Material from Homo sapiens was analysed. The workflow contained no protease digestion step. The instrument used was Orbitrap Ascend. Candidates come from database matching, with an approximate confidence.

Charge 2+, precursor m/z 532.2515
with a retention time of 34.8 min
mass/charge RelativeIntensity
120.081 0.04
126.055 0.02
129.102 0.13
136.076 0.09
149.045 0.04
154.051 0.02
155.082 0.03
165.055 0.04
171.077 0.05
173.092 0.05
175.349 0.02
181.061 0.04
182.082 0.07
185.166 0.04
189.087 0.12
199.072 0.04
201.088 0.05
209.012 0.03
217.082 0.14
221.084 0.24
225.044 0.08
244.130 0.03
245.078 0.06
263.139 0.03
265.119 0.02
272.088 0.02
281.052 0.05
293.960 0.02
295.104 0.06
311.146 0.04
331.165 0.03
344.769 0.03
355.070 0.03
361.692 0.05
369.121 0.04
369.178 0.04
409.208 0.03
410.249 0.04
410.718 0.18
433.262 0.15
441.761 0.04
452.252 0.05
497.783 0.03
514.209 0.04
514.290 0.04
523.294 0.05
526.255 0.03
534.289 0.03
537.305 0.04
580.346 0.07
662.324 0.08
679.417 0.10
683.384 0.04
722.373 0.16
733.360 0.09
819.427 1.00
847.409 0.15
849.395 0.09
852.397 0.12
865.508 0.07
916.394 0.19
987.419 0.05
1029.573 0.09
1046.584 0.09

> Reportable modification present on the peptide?
The answer is no.

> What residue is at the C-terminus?
Tyrosine, symbol Y.

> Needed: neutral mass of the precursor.
1062.488 Da, calculated as (m/z − 1.00728) × 2.

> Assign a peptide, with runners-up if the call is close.
DEPPVDKTY, 95%

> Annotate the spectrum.
136.076 immonium Y | 182.082 y1 | 217.082 a2 | 245.078 b2 | 265.119 y2-H2O | 361.692 y6 2+ | 409.208 PPVD internal | 526.255 y4 | 537.305 PPVDK internal | 722.373 y6 | 819.427 y7